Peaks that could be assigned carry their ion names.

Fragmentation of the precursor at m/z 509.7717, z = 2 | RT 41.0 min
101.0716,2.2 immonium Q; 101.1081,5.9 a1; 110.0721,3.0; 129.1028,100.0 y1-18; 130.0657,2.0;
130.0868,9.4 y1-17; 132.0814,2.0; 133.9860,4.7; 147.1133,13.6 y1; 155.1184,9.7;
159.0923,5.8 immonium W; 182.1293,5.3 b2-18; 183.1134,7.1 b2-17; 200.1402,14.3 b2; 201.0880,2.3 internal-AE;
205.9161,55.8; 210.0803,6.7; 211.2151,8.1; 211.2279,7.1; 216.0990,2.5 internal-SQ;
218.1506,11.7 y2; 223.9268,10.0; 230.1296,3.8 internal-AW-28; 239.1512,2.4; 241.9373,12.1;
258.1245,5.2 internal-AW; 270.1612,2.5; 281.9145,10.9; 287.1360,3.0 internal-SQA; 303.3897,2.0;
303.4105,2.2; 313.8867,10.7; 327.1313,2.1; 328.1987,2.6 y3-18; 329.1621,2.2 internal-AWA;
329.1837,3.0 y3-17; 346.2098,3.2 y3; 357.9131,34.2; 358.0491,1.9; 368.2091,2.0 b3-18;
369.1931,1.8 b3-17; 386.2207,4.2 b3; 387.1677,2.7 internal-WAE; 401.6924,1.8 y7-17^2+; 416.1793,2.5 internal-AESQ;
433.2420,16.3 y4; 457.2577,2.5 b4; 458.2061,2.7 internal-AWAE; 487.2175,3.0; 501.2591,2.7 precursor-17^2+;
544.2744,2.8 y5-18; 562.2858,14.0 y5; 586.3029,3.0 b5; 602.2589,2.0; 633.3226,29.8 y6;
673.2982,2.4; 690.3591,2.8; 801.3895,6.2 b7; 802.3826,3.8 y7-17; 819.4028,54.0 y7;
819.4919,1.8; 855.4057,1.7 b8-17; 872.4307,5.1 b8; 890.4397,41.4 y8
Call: KAWAESQAK
ID confidence: very high
Calculated monoisotopic mass: 1017.5243 Da
Precursor mass error: +4.4 ppm
Protein: Reduction of Rh1, isoform A (roh, Q0E8X7)
Location: 68-76
Species: Drosophila melanogaster
Measured neutral mass: 1017.529 Da
Residues whose order the peaks leave open: none

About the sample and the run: The sample was taken from Drosophila melanogaster. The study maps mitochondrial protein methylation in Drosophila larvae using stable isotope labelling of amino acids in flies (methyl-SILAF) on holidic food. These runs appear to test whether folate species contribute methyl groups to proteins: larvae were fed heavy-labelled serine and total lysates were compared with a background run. The protease here was trypsin. Precursor fragmentation: HCD.